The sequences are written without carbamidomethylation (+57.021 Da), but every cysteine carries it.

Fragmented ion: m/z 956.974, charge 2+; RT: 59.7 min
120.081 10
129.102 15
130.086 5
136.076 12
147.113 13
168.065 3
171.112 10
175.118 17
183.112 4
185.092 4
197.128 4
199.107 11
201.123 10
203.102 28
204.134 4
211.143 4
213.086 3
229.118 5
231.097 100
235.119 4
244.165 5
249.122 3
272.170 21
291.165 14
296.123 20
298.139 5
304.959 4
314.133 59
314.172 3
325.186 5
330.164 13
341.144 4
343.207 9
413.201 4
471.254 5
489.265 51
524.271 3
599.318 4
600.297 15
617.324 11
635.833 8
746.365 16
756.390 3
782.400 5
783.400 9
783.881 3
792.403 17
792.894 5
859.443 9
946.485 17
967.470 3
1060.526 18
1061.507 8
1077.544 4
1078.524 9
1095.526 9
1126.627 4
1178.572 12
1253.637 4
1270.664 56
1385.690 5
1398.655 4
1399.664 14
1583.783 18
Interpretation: TEVPTDPLNSLEQPTSGK
Estimated confidence: 99%
PTMs: none; Calculated monoisotopic mass: 1911.9426 Da; Intensity explained: 76%; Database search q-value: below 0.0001; Source protein: Mis18-binding protein 1 (Mis18bp1, Q80WQ8); Residues: 482-499; Organism: Mus musculus; Neutral mass: 1911.933 Da
What each peak is:
147.113,y1
204.134,y2
291.165,y3
489.265,y5
617.324,y6
746.365,y7
859.443,y8
946.485,y9
1060.526,y10
1270.664,y12
635.833,y12(2+)
1385.690,y13
1583.783,y15
792.403,y15(2+)
231.097,b2
330.164,b3
967.470,b9
129.102,y1-18
130.086,y1-17
471.254,y5-18
599.318,y6-18
600.297,y6-17
1253.637,y12-17
783.881,y15-17(2+)
213.086,b2-18
203.102,a2
171.112,int. PT-28
183.112,int. SL-18
197.128,int. VP
199.107,int. PT
201.123,int. SL
211.143,int. PL
229.118,int. EV
296.123,int. PTD-18
314.133,int. PTD
325.186,int. PLN
413.201,int. VPTD
524.271,int. PTDPL

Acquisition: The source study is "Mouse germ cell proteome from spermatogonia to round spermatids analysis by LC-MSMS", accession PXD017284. The biological material was derived from Mus musculus. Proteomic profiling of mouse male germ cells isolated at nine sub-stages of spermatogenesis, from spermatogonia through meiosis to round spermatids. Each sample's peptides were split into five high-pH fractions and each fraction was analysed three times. Sample conditions: material: male germ cells; fraction: fraction 1. The protease used was trypsin. Spectra from Q Exactive HF, fragmentation method HCD.